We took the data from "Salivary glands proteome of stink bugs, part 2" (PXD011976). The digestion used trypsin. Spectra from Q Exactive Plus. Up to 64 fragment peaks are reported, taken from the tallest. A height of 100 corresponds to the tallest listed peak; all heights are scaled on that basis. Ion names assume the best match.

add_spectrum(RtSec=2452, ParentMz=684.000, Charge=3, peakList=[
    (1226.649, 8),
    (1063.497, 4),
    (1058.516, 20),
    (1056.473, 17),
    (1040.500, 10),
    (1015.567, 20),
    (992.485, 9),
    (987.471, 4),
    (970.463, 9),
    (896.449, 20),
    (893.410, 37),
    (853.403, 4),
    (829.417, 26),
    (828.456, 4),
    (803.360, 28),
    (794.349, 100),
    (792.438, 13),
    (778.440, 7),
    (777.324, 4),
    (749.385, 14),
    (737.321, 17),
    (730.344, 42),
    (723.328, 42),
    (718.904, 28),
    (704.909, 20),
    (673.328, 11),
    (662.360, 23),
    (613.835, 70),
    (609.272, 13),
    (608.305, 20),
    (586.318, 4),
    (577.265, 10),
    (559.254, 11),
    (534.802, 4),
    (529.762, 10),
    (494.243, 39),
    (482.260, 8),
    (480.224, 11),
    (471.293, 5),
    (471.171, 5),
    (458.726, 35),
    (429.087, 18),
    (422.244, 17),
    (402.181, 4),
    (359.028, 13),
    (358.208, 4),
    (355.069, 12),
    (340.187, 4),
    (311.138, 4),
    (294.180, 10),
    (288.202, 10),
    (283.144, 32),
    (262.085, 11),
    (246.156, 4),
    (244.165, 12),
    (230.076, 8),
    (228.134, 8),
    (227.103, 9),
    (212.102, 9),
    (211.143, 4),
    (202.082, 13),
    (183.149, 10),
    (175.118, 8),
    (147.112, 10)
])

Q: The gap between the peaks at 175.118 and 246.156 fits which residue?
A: A residue mass of 71.037, that of alanine (A), matches the observed gap of 71.038.

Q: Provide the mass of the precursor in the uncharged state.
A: The m/z less the proton mass (1.00728), all multiplied by 3, is 2048.978 Da.

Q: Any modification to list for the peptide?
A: Yes. Present: carbamidomethylation on C2 and oxidation on M17.

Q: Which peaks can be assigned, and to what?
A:
| m/z | ion |
|---|---|
| 175.118 | y1 +R |
| 246.156 | y2 +A |
| 480.224 | y4 +SM[Oxidation] |
| 609.272 | y5 +E |
| 737.321 | y6 +Q |
| 794.349 | y7 +G |
| 893.410 | y8 +V |
| 992.485 | y9 +V |
| 262.085 | b2 +TC[Carbamidomethyl] |
| 577.265 | b5 +TLT |
| 803.360 | b7 +PE |
| 987.471 | b9 +LA |
| 1058.516 | b10 +A |
| 673.328 | y6-CH4SO |
| 730.344 | y7-CH4SO |
| 777.324 | y7-NH3 |
| 829.417 | y8-CH4SO |
| 559.254 | b5-H2O |
| 1040.500 | b10-H2O |
| 340.187 | internal PEL |
| 482.260 | internal PELAA |

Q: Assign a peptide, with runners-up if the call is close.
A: TC[Carbamidomethyl]TLTPELAAVVGQESM[Oxidation]AR
Match probability: 99%

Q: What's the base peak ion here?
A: Identity of m/z 794.349: y7 - the last 7 residues (GQESMAR), charge 1+.

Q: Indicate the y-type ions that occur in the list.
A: y1, y2, y4, y5, y6, y7, y8 and y9.

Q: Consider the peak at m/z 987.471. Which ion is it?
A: mz=987.471; ion=b9; description=the first 9 residues (TCTLTPELA), charge 1+